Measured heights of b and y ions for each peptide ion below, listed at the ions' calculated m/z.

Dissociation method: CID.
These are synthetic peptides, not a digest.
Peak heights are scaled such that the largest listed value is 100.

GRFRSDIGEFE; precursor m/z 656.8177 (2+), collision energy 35
{214.130, 3} b2
{295.129, 23} y2
{302.669, 4} b5(2+)
{360.183, 85} b6(2+)
{361.198, 2} b3
{416.725, 4} b7(2+)
{424.171, 2} y3
{445.236, 14} b8(2+)
{476.722, 2} y8(2+)
{481.193, 4} y4
{509.757, 100} b9(2+)
{517.299, 11} b4
{583.291, 19} b10(2+)
{594.277, 30} y5
{604.331, 5} b5
{628.307, 8} y10(2+)
{719.358, 34} b6
{796.336, 1} y7
{832.442, 1} b7
{889.464, 2} b8
{952.437, 3} y8
{1018.506, 1} b9
{1099.505, 9} y9

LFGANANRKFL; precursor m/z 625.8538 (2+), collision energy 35
{261.160, 8} b2
{279.170, 9} y2
{318.181, 9} b3
{389.218, 4} b4
{407.265, 5} y3
{431.748, 4} y7(2+)
{467.267, 5} y8(2+)
{486.772, 17} b9(2+)
{495.778, 56} y9(2+)
{503.261, 5} b5
{560.307, 100} b10(2+)
{563.366, 4} y4
{569.312, 61} y10(2+)
{574.298, 2} b6
{677.409, 10} y5
{748.446, 11} y6
{844.442, 5} b8
{862.489, 21} y7
{933.526, 3} y8
{972.537, 14} b9
{990.548, 24} y9

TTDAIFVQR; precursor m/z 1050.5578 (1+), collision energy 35
{549.314, 2} y4
{649.319, 2} b6
{662.398, 2} y5
{733.436, 100} y6
{748.388, 1} b7
{848.462, 6} y7
{949.510, 1} y8

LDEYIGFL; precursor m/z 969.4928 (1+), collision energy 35
{358.161, 1} b3
{449.276, 7} y4
{521.224, 12} b4
{612.339, 6} y5
{634.308, 20} b5
{691.330, 19} b6
{741.382, 7} y6
{838.398, 100} b7
{856.409, 2} y7

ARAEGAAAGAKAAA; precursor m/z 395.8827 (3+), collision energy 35
{161.092, 2} y2
{244.645, 4} y6(2+)
{278.646, 3} b6(2+)
{280.164, 27} y7(2+)
{314.164, 28} b7(2+)
{315.682, 14} y8(2+)
{349.683, 100} b8(2+)
{351.201, 3} y9(2+)
{360.224, 4} y4
{378.193, 33} b9(2+)
{379.711, 2} y10(2+)
{413.712, 6} b10(2+)
{428.225, 2} b4
{431.261, 15} y5
{477.759, 5} b11(2+)
{485.247, 2} b5
{488.283, 69} y6
{513.278, 19} b12(2+)
{548.797, 48} b13(2+)
{556.284, 14} b6
{557.802, 6} y13(2+)
{559.320, 19} y7
{627.321, 23} b7
{630.357, 3} y8
{698.358, 2} b8
{755.379, 1} b9

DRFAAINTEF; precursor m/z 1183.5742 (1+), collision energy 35
{561.278, 1} b5
{674.362, 2} b6
{788.405, 2} b7
{889.453, 2} b8
{1018.495, 16} b9
{1068.547, 100} y9

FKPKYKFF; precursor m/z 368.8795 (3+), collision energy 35
{166.086, 21} y1
{251.163, 2} b4(2+)
{276.171, 4} b2
{302.660, 5} y4(2+)
{313.155, 1} y2
{332.694, 2} b5(2+)
{396.742, 2} b6(2+)
{415.234, 31} y6(2+)
{441.250, 2} y3
{470.276, 100} b7(2+)
{479.281, 25} y7(2+)
{501.318, 1} b4
{604.313, 3} y4
{664.382, 2} b5

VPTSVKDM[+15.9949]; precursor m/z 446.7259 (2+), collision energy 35
{197.128, 8} b2
{298.176, 3} b3
{348.665, 5} y6(2+)
{385.208, 1} b4
{397.192, 100} y7(2+)
{409.175, 3} y3
{484.277, 2} b5
{508.244, 6} y4
{595.276, 10} y5
{696.323, 25} y6
{793.376, 4} y7

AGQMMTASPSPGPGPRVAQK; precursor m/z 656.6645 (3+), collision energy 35
{257.124, 8} b3
{388.165, 7} b4
{426.756, 2} y8(2+)
{445.277, 2} y4
{503.793, 10} y10(2+)
{519.205, 15} b5
{547.309, 2} y11(2+)
{595.836, 40} y12(2+)
{620.253, 9} b6
{639.352, 46} y13(2+)
{674.870, 27} y14(2+)
{691.290, 9} b7
{725.394, 100} y15(2+)
{762.358, 2} b16(2+)
{778.322, 9} b8
{790.914, 61} y16(2+)
{847.411, 14} b18(2+)
{856.435, 41} y17(2+)
{911.440, 2} b19(2+)
{920.464, 1} y18(2+)

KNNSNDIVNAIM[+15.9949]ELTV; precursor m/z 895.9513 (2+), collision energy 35
{332.218, 2} y3
{357.188, 1} b3
{443.225, 2} b8(2+)
{461.261, 4} y4
{535.765, 1} b10(2+)
{558.263, 4} b5
{592.307, 3} b11(2+)
{608.296, 20} y5
{665.825, 6} b12(2+)
{673.290, 13} b6
{721.380, 34} y6
{730.346, 47} b13(2+)
{786.374, 100} b7
{792.417, 7} y7
{837.412, 87} b15(2+)
{885.442, 53} b8
{906.460, 7} y8
{999.485, 21} b9
{1005.529, 26} y9
{1070.522, 24} b10
{1118.613, 5} y10
{1183.607, 51} b11
{1233.640, 3} y11
{1330.642, 13} b12
{1347.682, 1} y12
{1434.714, 1} y13
{1459.685, 7} b13
{1548.757, 1} y14
{1572.769, 5} b14

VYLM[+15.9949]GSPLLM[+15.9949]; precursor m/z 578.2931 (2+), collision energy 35
{166.053, 7} y1
{263.139, 5} b2
{279.137, 16} y2
{376.223, 4} b3
{392.221, 2} y3
{489.274, 100} y4
{523.258, 23} b4
{633.328, 22} y6
{667.312, 82} b6
{764.365, 3} b7
{780.363, 7} y7
{877.449, 14} b8
{893.447, 4} y8
{990.533, 31} b9

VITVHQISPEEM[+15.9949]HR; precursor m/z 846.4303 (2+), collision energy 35
{312.178, 1} y2
{314.207, 2} b3
{413.276, 1} b4
{459.213, 3} y3
{550.335, 10} b5
{571.767, 1} y9(2+)
{588.256, 5} y4
{640.296, 22} y10(2+)
{678.393, 23} b6
{689.830, 7} y11(2+)
{717.298, 1} y5
{740.354, 9} y12(2+)
{759.375, 1} b13(2+)
{791.477, 28} b7
{796.896, 3} y13(2+)
{814.351, 100} y6
{878.509, 13} b8
{901.383, 50} y7
{1014.467, 32} y8
{1104.605, 4} b10
{1142.526, 22} y9
{1233.647, 4} b11
{1279.585, 16} y10
{1380.683, 1} b12
{1517.742, 3} b13

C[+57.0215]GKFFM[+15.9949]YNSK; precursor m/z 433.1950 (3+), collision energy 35
{147.113, 8} y1
{173.581, 2} b3(2+)
{218.059, 4} b2
{234.145, 10} y2
{247.115, 2} b4(2+)
{256.129, 4} y4(2+)
{320.649, 10} b5(2+)
{329.647, 13} y5(2+)
{346.154, 4} b3
{348.188, 29} y3
{394.167, 25} b6(2+)
{403.181, 21} y6(2+)
{475.699, 8} b7(2+)
{476.715, 17} y7(2+)
{493.223, 12} b4
{511.251, 100} y4
{532.720, 8} b8(2+)
{540.763, 21} y8(2+)
{569.273, 81} y9(2+)
{576.236, 17} b9(2+)
{640.291, 27} b5
{658.286, 25} y5
{787.327, 4} b6
{805.355, 2} y6
{952.423, 4} y7

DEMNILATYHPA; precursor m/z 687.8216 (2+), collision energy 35
{245.077, 4} b2
{324.167, 15} y3
{330.161, 1} y6(2+)
{376.117, 5} b3
{386.703, 3} y7(2+)
{443.245, 2} y8(2+)
{487.230, 21} y4
{490.160, 8} b4
{500.267, 2} y9(2+)
{565.787, 7} y10(2+)
{588.278, 88} y5
{594.771, 8} b10(2+)
{603.244, 40} b5
{630.308, 21} y11(2+)
{643.298, 100} b11(2+)
{659.315, 70} y6
{716.328, 23} b6
{772.399, 66} y7
{787.365, 41} b7
{885.483, 11} y8
{888.413, 16} b8
{999.526, 10} y9
{1051.476, 14} b9
{1130.566, 8} y10
{1188.535, 31} b10